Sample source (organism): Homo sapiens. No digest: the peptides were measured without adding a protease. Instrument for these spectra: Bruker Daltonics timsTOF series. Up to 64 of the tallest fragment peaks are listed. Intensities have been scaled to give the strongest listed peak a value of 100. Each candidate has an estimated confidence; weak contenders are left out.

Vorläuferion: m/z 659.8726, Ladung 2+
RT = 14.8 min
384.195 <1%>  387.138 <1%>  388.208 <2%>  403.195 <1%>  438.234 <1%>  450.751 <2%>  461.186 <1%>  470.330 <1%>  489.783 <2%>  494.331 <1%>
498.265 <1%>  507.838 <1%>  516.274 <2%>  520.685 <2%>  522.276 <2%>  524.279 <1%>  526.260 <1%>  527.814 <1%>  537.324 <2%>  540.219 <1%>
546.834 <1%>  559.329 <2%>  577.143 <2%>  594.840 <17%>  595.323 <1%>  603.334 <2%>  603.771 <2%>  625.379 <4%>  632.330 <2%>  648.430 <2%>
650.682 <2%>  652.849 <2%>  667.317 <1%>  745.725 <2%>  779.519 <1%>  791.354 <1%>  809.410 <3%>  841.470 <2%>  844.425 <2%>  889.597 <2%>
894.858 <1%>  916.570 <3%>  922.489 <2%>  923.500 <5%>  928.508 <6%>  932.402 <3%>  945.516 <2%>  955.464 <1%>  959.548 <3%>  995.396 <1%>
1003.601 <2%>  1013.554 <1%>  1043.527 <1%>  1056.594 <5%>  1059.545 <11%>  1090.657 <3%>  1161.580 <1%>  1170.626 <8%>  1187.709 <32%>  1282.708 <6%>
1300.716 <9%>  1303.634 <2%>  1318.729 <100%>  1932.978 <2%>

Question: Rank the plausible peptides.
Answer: MPSSHRILHKL
Confidence in the match: high

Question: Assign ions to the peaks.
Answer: y6 779.519, y7 916.570, y8 1003.601, y9 1090.657, y10 1187.709, b5 540.219, b7 809.410, b8 922.489, b9 1059.545, y9-17^2 537.324, b10-17 1170.626, precursor 1318.729